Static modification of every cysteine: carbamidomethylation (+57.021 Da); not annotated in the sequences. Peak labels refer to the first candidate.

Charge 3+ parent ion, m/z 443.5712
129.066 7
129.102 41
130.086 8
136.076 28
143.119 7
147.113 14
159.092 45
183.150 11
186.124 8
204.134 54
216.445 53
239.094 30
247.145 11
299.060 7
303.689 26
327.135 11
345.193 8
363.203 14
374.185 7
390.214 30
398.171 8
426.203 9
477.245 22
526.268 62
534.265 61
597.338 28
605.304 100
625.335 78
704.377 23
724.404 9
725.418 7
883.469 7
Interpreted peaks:
mz,ion
129.066,internal AG
129.102,y1-H2O
130.086,y1-NH3
136.076,Y immonium
147.113,y1
159.092,W immonium
186.124,y2-H2O
204.134,y2
327.135,internal YY
345.193,b3-H2O
363.203,b3
390.214,y3
398.171,internal AYY
426.203,internal YYV
477.245,y4
526.268,b4
534.265,y5
597.338,a5
605.304,y6
625.335,b5
704.377,y7
724.404,b6
Best hit: KAYYVVAGSWGK
Assignment confidence: 99%
Formula: C64H93N15O16; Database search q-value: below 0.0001; Species: Streptococcus mutans; Measured neutral mass: 1327.692 Da

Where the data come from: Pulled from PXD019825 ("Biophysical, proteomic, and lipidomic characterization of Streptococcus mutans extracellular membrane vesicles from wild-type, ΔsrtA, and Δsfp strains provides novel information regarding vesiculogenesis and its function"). This sample is of Streptococcus mutans serotype C origin. Bligh and Dyer protein extraction, trypsin/Lys-C digestion, nanoLC on C18 with a 260 min gradient, Q Exactive HF Orbitrap, label-free, data-dependent acquisition. Experimental condition: material: cytoplasmic membrane; medium: Terleckyj defined medium; genotype: wild type. The proteins were cleaved with trypsin. The instrument was Q Exactive HF.